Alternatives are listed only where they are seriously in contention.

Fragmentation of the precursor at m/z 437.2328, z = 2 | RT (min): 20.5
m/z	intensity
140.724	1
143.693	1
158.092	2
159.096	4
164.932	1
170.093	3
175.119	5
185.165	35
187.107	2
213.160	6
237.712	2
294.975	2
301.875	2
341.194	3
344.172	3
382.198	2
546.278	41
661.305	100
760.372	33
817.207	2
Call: IVDGQWR [very strong]
Mods: none; Formula: C39H60N12O11; Monoisotopic mass: 872.4505 Da; Mass error: +0.7 ppm; Peptide ends: one end was not made by the enzyme
Assignments:
175.119	y1
546.278	y4
661.305	y5
760.372	y6
213.160	b2
158.092	y1-NH3
344.172	y2-NH3
185.165	a2

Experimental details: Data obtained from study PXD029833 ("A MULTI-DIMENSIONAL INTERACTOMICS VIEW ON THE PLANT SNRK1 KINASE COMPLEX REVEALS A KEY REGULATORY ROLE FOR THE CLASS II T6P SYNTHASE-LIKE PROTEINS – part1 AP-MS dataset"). The material is from Arabidopsis thaliana. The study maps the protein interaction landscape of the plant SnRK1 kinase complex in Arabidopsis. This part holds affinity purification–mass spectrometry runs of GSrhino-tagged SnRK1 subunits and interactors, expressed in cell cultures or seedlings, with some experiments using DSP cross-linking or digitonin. Protease for the digest: trypsin.